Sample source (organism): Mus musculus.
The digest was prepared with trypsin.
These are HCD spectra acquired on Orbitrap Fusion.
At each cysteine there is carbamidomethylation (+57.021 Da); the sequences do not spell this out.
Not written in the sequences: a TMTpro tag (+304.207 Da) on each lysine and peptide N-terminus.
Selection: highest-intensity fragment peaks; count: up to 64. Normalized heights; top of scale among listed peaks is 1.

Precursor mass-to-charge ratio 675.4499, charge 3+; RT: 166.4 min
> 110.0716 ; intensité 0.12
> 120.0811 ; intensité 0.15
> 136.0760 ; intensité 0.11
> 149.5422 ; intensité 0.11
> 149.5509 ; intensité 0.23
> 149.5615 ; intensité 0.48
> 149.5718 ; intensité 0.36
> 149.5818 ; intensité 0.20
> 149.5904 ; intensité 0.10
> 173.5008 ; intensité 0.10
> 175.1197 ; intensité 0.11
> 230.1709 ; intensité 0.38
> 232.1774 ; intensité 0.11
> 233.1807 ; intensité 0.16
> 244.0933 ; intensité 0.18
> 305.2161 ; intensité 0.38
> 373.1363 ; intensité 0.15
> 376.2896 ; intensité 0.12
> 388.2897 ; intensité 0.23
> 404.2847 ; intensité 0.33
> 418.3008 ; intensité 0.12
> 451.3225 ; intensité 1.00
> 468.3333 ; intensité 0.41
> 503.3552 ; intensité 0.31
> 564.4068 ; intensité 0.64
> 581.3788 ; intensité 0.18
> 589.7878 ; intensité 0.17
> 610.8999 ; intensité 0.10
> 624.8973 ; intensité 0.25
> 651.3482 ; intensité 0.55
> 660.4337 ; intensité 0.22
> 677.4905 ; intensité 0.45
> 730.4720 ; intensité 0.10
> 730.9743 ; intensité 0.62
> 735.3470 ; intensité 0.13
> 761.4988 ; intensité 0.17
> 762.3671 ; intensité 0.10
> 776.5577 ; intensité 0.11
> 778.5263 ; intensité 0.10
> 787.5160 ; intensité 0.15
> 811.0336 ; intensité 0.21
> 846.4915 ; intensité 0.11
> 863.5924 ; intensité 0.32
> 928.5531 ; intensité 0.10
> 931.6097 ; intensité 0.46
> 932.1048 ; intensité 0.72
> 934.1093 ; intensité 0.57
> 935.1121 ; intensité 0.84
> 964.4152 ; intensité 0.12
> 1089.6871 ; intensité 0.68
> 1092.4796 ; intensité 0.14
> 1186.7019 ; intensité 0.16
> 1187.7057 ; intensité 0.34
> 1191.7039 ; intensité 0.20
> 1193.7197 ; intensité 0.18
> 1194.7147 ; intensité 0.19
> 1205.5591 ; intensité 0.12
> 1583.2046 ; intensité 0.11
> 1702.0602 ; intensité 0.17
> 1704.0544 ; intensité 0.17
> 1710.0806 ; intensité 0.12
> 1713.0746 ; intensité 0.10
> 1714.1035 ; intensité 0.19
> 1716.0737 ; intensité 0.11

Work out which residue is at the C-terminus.
K (lysine).

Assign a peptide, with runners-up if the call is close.
1. VVKPESVLIK: 99%

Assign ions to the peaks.
451.3225 [y1] | 564.4068 [y2] | 677.4905 [y3] | 776.5577 [y4] | 863.5924 [y5] | 1089.6871 [y7] | 761.4988 [y8++] | 811.0336 [y9++] | 404.2847 [b1] | 503.3552 [b2] | 468.3333 [b3++] | 581.3788 [b5++] | 624.8973 [b6++] | 730.9743 [b8++] | 787.5160 [b9++] | 376.2896 [a1] | 305.2161 [tag ion]
Another precursor seems to contribute: MTNPAIQNDFSYYR, charge 3, m/z 675.33; its peaks: 175.1197 [y1] | 651.3482 [b3] | 735.3470 [y5] | 964.4152 [y7] | 1092.4796 [y8] | 1205.5591 [y9]